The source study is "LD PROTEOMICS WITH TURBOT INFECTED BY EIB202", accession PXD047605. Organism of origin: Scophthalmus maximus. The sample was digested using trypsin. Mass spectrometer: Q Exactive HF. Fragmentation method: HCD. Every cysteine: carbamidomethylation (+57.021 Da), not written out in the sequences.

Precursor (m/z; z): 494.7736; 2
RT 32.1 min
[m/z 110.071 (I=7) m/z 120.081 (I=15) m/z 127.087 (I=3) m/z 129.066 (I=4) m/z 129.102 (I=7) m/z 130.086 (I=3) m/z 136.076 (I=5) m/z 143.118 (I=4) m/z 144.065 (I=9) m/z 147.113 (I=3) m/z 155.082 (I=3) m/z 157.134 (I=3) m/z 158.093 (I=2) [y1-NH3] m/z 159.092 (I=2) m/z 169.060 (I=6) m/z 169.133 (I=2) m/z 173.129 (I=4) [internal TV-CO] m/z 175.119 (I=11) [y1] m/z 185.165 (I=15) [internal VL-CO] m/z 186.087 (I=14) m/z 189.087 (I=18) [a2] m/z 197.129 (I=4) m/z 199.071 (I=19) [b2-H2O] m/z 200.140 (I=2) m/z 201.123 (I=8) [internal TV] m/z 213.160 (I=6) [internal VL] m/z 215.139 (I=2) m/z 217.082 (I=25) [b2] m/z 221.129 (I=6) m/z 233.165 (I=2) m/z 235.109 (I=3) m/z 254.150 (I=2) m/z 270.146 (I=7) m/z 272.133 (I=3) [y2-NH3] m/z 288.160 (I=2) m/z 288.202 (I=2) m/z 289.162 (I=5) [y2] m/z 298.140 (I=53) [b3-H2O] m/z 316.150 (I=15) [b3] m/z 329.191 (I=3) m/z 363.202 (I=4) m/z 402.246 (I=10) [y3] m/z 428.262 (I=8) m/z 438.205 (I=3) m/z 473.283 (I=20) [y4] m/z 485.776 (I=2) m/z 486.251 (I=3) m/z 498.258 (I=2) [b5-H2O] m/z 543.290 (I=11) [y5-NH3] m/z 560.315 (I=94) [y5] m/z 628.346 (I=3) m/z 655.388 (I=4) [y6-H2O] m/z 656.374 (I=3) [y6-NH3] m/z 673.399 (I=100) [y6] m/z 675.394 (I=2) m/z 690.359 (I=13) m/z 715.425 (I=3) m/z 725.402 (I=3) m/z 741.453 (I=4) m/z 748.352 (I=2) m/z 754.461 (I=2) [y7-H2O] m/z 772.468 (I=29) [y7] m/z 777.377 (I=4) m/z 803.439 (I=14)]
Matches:
* DTVLSALNR, very strong
Elemental formula: C41H73N13O15 | Precursor mass error: -2.3 ppm | Explained intensity: 70% | Stretches of unproven order: D1-T2
Probably co-isolated: GQLFDVGPR (2+, m/z 494.76): 186.087 = b2, 329.191 = y3, 428.262 = y4, 690.359 = y6, 803.439 = y7